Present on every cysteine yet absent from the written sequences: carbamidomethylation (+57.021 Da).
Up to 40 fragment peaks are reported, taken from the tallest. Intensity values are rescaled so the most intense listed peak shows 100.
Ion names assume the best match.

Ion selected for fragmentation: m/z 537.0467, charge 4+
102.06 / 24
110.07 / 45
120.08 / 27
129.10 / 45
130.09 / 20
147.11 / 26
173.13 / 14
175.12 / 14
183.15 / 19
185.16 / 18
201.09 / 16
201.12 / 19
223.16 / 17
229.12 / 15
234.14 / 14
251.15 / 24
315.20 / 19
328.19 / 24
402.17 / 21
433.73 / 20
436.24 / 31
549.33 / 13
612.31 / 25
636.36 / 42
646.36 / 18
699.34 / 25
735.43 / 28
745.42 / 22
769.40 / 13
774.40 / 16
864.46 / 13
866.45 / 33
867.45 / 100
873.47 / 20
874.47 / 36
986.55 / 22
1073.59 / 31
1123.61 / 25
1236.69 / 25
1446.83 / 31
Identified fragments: immonium E at 102.06, immonium H at 110.07, y1-18 at 129.10, y1-17 at 130.09, y1 at 147.11, y2-17 at 201.12, y3 at 315.20, b3 at 402.17, b5 at 612.31, b6 at 699.34, y7 at 774.40, y8 at 873.47, y9 at 986.55, y10 at 1123.61, y11 at 1236.69, y13 at 1446.83
Peptide matches:
1. [+43.0058]-DSRPLSPILHIVKDESPAK [good, 85%]
Modifications: carbamylation on the N-terminus
Theoretical neutral mass: 2144.1590 Da
Precursor error: -0.6 ppm
Intensity explained: 40%
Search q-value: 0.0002
Species: Homo sapiens
Measured neutral mass: 2144.158 Da

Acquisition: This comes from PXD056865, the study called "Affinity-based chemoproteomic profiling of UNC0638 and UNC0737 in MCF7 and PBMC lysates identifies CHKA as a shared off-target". The biological source of the sample is Homo sapiens. The sample: strain: MCF7; material: whole cell lysate; extract: affinity pull-down on immobilised UNC0965 (biotinylated UNC0638). Protease for the digest: trypsin. Tandem mass spectra were obtained on Q Exactive. Where isotope peaks gave a fragment's charge, it was converted to its singly charged m/z.